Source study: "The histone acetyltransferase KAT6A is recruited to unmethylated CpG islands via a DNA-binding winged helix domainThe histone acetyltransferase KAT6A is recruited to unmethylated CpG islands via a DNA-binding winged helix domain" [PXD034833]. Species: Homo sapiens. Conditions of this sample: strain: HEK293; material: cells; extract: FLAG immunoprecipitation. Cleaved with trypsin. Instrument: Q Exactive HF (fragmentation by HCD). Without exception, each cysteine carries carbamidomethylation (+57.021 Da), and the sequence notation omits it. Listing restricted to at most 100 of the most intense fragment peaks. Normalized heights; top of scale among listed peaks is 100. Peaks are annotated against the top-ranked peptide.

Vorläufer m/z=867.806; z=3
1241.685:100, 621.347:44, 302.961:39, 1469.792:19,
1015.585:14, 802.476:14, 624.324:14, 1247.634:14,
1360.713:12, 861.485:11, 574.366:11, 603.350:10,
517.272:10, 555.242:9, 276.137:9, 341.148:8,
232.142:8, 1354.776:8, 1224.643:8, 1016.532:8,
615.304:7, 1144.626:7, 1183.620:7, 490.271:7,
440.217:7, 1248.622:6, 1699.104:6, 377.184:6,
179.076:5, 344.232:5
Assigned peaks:
* 232.142 = y2
* 574.366 = y5
* 344.232 = y6++
* 802.476 = y7
* 1015.585 = y9
* 1144.626 = y10
* 1241.685 = y11
* 621.347 = y11++
* 1354.776 = y12
* 1469.792 = y13
* 276.137 = b2
* 377.184 = b3
* 490.271 = b4
* 603.350 = b5
* 517.272 = b9++
* 1247.634 = b11
* 624.324 = b11++
* 1360.713 = b12
* 1224.643 = y11-NH3
* 615.304 = b11-H2O++
* 341.148 = int PEN
* 440.217 = int PENV
* 555.242 = int PENVD
ID: M[+15.9949]KTILSNQTVDIPENVDITLKGR, probability 99%
Formula: C111H193N31O38S
Theoretical neutral mass: 2600.3844 Da
Taxon: Homo sapiens
Measured neutral mass: 2600.396 Da